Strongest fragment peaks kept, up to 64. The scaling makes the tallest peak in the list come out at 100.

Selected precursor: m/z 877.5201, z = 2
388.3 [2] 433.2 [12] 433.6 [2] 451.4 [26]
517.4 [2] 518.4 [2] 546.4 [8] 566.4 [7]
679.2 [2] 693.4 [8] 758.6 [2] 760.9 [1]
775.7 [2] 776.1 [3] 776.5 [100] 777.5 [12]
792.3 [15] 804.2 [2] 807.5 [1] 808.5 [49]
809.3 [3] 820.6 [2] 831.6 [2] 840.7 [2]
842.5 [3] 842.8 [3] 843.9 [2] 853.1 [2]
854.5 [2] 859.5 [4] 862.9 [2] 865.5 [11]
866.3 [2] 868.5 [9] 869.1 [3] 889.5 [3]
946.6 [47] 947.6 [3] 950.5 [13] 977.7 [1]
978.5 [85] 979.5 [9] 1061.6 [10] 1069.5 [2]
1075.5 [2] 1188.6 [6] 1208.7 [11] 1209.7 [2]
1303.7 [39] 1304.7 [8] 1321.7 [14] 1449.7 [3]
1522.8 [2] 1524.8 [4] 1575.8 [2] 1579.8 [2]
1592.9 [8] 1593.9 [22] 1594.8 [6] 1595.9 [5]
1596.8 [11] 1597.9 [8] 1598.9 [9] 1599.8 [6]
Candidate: (tmtpro)-QLFDGIPLDK(tmtpro) [99%]
Formula: C69[13C]14H134N14[15N]4O22; Calculated monoisotopic mass: 1753.0271 Da; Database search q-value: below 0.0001; Protein match: methylmalonyl-CoA mutase (KY5_0406, A0A291Q1Q7); Residues: 154-163; Protein's organism: Streptomyces formicae; Residues the ladder does not order: none
Identified fragments: b1 433.2; y1 451.4; b2 546.4; y2 566.4; b3 693.4; y4 776.5; y4 iso1 777.5; b4 808.5; b4 iso1 809.3; b5 865.5; b5 iso1 866.3; precursor-H2O++ 868.5; y5 889.5; y6 946.6; y6 iso1 947.6; a6 950.5; b6 978.5; b6 iso1 979.5; y7 1061.6; b7 1075.5; b8 1188.6; y8 1208.7; y8 iso1 1209.7; b9 1303.7; y9 1321.7

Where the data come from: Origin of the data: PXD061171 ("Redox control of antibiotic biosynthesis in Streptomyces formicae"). Sample origin: Streptomyces formicae. Conditions of this sample: material: whole-cell biomass; medium: SFM agar; time: 5 days growth. The protein sample was treated with trypsin for digestion. Peptides were fragmented with CID and the spectra were recorded on Orbitrap Eclipse. Low-resolution MS/MS; allow 0.5 m/z on fragment masses.